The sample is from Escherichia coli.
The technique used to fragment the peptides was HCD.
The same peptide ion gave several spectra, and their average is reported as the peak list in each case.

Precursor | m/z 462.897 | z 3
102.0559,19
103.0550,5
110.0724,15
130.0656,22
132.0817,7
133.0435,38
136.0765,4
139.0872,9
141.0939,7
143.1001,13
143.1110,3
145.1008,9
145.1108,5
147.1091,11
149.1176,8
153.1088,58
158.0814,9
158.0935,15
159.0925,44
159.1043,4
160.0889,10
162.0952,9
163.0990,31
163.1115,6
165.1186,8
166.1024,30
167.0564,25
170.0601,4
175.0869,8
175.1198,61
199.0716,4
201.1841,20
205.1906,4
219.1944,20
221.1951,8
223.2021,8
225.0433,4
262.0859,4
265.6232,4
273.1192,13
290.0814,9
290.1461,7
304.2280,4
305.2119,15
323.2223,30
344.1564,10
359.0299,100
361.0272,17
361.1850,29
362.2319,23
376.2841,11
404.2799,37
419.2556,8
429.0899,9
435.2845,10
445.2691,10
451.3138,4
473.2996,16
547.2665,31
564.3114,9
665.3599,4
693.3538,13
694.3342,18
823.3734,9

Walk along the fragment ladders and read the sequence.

With m/z 462.897 and charge 3+, the precursor has a neutral mass of 1385.669 Da.

y ions: C-terminus first, starting mass water plus a proton (19.018):
y1 175.1198: +156.1020 = R
y2 290.1461: +115.0263 = D
y3 361.1850: +71.0389 = A
y4 547.2665: +186.0815 = W
y5 694.3342: +147.0677 = F
y6 823.3734: +129.0392 = E
Subtracting the last y ion from MH+: 563.30 = a gap that could be C + R, or M + Q, after taking off the terminal +304.21

b ladder from the N-terminus, baseline proton = 1.007:
b1 404.2799: +403.2726 = V with the terminal +304.21
b 564.3114: +160.0315 = a gap that could be C + G
b 693.3538: +129.0424 = E

Sequence with mass gaps: (itraq8)-V[160.0315 Da]EFWADR.

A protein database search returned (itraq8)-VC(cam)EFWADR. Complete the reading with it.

C(cam) accounts for the 160.0315 gap (calc. 160.031).
Whole peptide: calculated 1385.670 Da, measured 1385.669.

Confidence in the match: 99%
Fragment ions: 102.0559 Imm-E, 133.0435 Imm-C(cam), 158.0935 y1-17, 159.0925 Imm-W, 175.1198 y1, 265.6232 y4-17(2+), 273.1192 y2-17, 290.1461 y2, 305.2119 tag ion, 344.1564 y3-17, 361.1850 y3, 376.2841 a1, 404.2799 b1, 547.2665 y4, 564.3114 b2, 665.3599 a3, 693.3538 b3, 694.3342 y5, 823.3734 y6